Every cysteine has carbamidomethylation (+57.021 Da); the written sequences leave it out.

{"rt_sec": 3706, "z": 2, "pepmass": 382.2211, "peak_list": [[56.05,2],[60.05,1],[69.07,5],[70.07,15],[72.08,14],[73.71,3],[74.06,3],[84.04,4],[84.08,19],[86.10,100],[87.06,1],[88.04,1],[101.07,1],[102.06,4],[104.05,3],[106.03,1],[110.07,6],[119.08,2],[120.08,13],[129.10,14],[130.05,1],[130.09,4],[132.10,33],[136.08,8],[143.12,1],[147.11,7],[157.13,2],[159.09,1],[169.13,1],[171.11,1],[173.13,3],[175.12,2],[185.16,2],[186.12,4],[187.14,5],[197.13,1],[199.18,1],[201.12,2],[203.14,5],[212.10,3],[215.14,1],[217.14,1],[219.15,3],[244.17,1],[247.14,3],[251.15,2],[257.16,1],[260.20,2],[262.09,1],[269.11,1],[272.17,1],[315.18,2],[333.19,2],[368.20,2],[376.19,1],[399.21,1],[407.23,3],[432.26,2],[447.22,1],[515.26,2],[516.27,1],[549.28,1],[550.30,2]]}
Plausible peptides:
1. GKFVEAL (60%)
Neutral mass: 762.428 Da
Annotation: y1 at 132.10 | y2 at 203.14 | b2 at 186.12 | b3 at 333.19 | b4 at 432.26 | b3-H2O at 315.18 | int. FV-CO at 219.15 | int. FV at 247.14 | int. FVE at 376.19 | int. FVEA at 447.22 | imm V at 72.08 | imm E-H2O at 84.04 | imm K-NH3 at 84.08 | imm L/I at 86.10 | imm E at 102.06 | imm F at 120.08

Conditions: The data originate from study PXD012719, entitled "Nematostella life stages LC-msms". The sample was taken from Nematostella vectensis. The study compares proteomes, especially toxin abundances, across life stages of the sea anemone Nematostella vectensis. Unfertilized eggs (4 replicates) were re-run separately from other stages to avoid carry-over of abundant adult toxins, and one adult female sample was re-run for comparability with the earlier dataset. The proteins had been digested by trypsin. Spectra were acquired by HCD fragmentation; the instrument was Q Exactive.